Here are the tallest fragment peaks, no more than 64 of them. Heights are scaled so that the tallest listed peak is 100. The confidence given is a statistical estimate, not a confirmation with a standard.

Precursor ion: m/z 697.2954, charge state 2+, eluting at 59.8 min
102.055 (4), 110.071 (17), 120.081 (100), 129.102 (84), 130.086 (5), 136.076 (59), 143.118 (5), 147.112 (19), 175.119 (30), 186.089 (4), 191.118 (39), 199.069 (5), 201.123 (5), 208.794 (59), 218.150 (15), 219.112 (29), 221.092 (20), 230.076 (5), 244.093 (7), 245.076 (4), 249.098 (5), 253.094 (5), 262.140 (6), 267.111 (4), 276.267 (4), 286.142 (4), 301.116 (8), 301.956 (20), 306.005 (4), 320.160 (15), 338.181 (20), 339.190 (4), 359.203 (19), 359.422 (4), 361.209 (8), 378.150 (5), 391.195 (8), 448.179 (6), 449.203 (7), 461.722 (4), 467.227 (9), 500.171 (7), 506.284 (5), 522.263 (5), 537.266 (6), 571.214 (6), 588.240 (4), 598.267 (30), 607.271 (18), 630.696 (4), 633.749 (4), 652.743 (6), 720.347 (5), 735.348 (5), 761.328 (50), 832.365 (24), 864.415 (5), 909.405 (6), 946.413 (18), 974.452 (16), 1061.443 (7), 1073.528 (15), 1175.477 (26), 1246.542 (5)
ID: FANDNAYMEYR (0.99)
Modified residues: none; Elemental formula: C61H84N16O20S; Calculated monoisotopic mass: 1392.5769 Da; Intensity explained: 49%; Cleavages seen: 9 of 10
Marked peaks: Imm-E at 102.055, Imm-F at 120.081, Imm-Y at 136.076, y1 at 175.119, internal AN at 186.089, a2 at 191.118, b2 at 219.112, internal ND at 230.076, internal AND at 301.116, y2 at 338.181, b4 at 448.179, y3 at 467.227, y9++ at 588.240, y4 at 598.267, y5 at 761.328, y6 at 832.365, y7 at 946.413, y8 at 1061.443, y9 at 1175.477

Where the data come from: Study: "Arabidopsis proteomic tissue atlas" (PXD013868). The sample was sourced from Arabidopsis thaliana. Proteolysis: trypsin. Instrument used: Q Exactive HF. Fragmentation used: HCD.